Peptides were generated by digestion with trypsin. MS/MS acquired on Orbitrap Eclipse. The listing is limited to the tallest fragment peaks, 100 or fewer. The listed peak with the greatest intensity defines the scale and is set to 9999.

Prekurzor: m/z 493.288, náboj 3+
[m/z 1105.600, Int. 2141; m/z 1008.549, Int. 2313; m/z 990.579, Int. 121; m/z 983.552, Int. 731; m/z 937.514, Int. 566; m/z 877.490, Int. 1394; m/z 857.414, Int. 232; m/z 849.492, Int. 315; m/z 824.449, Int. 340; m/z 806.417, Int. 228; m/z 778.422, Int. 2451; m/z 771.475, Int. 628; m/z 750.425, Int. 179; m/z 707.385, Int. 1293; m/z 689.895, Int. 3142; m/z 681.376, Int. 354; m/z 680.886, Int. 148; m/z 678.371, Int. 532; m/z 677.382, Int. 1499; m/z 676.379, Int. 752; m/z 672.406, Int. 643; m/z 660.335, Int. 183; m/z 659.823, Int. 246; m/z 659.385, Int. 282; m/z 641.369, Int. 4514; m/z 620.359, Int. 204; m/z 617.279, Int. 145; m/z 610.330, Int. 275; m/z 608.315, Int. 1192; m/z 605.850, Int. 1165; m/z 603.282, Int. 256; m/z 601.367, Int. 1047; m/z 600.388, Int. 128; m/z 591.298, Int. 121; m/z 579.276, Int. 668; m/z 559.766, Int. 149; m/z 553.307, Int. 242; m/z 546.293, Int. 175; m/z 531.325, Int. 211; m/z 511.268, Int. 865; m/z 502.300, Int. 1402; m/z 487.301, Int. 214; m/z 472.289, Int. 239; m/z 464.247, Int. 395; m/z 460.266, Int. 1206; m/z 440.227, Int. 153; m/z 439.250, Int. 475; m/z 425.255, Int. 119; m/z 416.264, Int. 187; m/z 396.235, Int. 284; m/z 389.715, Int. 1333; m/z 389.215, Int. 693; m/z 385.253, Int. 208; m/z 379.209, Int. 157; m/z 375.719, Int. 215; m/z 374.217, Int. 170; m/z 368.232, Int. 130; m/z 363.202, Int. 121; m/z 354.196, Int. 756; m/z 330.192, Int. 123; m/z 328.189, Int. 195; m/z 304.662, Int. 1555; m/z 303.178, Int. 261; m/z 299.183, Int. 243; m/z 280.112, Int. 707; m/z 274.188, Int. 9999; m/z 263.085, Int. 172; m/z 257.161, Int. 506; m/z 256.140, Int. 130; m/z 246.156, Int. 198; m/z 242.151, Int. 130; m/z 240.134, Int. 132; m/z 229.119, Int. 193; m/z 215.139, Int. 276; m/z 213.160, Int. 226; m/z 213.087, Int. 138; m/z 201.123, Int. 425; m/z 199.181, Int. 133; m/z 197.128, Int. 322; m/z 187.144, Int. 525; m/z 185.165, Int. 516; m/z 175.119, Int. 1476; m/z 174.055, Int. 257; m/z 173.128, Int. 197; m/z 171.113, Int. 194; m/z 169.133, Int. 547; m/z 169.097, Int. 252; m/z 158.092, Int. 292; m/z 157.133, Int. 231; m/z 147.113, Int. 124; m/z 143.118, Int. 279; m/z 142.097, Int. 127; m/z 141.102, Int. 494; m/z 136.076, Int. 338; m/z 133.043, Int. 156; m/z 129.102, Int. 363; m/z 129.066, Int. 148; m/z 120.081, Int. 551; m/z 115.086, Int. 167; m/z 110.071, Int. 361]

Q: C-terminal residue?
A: Arginine [R].

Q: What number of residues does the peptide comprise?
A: Length: 14 residues.

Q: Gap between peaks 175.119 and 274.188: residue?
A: The two peaks differ by 99.069; this matches valine (V), residue mass 99.068.

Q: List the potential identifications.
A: VPAARPDVAVLDVR
Estimated probability: 99%

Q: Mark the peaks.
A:
141.102	internal-PA-CO
143.118	internal-VA-CO
158.092	y1-NH3
169.097	internal-PA
169.133	a2
171.113	internal-VA
175.119	y1
185.165	internal-VL-CO
197.128	b2
201.123	internal-LD-CO
213.087	internal-PD
213.160	internal-VL
229.119	internal-LD
240.134	internal-PAA
257.161	y2-NH3
274.188	y2
299.183	internal-AAR
328.189	y6-NH3^2
354.196	b7^2
389.215	y3
396.235	internal-PAAR
439.250	b9^2
440.227	internal-ARPD
460.266	y13^3
502.300	y4
601.367	y5
605.850	y11^2
608.315	internal-PAARPD
641.369	y12^2
672.406	y6
680.886	y13-H2O^2
681.376	y13-NH3^2
689.895	y13^2
707.385	b7
771.475	y7
849.492	a9
877.490	b9
983.552	y9